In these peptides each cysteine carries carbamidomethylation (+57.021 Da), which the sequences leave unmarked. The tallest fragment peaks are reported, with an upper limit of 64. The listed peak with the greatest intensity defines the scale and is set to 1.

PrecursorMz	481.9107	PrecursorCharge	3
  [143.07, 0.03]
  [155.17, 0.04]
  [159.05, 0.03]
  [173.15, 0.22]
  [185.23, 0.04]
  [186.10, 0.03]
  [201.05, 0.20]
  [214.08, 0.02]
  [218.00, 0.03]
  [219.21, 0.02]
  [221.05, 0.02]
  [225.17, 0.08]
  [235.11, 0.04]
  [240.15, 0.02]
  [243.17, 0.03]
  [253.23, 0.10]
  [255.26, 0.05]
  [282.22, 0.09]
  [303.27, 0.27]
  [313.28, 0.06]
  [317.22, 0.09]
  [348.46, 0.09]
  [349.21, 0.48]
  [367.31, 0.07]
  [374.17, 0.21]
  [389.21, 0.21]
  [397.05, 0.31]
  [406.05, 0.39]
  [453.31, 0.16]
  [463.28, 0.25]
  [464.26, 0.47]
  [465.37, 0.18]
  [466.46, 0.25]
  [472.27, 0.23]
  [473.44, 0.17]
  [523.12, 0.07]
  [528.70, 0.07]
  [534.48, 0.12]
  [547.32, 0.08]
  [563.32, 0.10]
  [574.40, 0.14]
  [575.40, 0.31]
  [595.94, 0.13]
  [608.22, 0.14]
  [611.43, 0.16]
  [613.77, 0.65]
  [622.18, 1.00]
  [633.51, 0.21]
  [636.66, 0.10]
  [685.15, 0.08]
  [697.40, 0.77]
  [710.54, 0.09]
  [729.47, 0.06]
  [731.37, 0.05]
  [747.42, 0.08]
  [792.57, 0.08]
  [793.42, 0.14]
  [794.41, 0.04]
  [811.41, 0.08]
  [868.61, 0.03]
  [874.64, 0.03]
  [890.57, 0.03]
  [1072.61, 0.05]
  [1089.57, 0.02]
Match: SLFWVNPDCGLK[+8.0142] - very high
Modifications: a heavy SILAC label on K12 | Chemical formula: C60[13C]6H98N14[15N]2O18S | Calculated monoisotopic mass: 1442.7108 Da | Bond coverage: 6 of 11 | Species: Staphylococcus aureus | Residues whose order the peaks leave open: S1-L2, F3-W4, P7-D8, C9-L11
Matched peaks:
  [143.07, 0.03] (?)
  [155.17, 0.04] (y1)
  [159.05, 0.03] (immonium W)
  [173.15, 0.22] (a2)
  [185.23, 0.04] (?)
  [186.10, 0.03] (?)
  [201.05, 0.20] (b2)
  [214.08, 0.02] (?)
  [218.00, 0.03] (?)
  [219.21, 0.02] (?)
  [221.05, 0.02] (?)
  [225.17, 0.08] (?)
  [235.11, 0.04] (?)
  [240.15, 0.02] (?)
  [243.17, 0.03] (y4++)
  [253.23, 0.10] (?)
  [255.26, 0.05] (?)
  [282.22, 0.09] (?)
  [303.27, 0.27] (?)
  [313.28, 0.06] (?)
  [317.22, 0.09] (b5++)
  [348.46, 0.09] (?)
  [349.21, 0.48] (y6++)
  [367.31, 0.07] (?)
  [374.17, 0.21] (b6++)
  [389.21, 0.21] (?)
  [397.05, 0.31] (?)
  [406.05, 0.39] (y7++)
  [453.31, 0.16] (?)
  [463.28, 0.25] (?)
  [464.26, 0.47] (?)
  [465.37, 0.18] (?)
  [466.46, 0.25] (?)
  [472.27, 0.23] (?)
  [473.44, 0.17] (?)
  [523.12, 0.07] (?)
  [528.70, 0.07] (?)
  [534.48, 0.12] (b4)
  [547.32, 0.08] (?)
  [563.32, 0.10] (?)
  [574.40, 0.14] (?)
  [575.40, 0.31] (?)
  [595.94, 0.13] (?)
  [608.22, 0.14] (?)
  [611.43, 0.16] (?)
  [613.77, 0.65] (?)
  [622.18, 1.00] (y10++)
  [633.51, 0.21] (b5)
  [636.66, 0.10] (?)
  [685.15, 0.08] (?)
  [697.40, 0.77] (y6)
  [710.54, 0.09] (?)
  [729.47, 0.06] (b6-H2O)
  [731.37, 0.05] (?)
  [747.42, 0.08] (b6)
  [792.57, 0.08] (?)
  [793.42, 0.14] (y7-H2O)
  [794.41, 0.04] (?)
  [811.41, 0.08] (y7)
  [868.61, 0.03] (?)
  [874.64, 0.03] (?)
  [890.57, 0.03] (?)
  [1072.61, 0.05] (?)
  [1089.57, 0.02] (?)

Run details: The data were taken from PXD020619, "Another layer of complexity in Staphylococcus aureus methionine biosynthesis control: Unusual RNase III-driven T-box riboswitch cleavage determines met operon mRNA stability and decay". Derived from Staphylococcus aureus subsp. aureus str. Newman. Recorded for this sample: strain: Newman; material: cells; medium: chemically defined medium without methionine; treatment: methionine addition after methionine deprivation; dose: 10 mM methionine. The sample was digested using trypsin. MS2 resolution: low (0.5 m/z tolerance).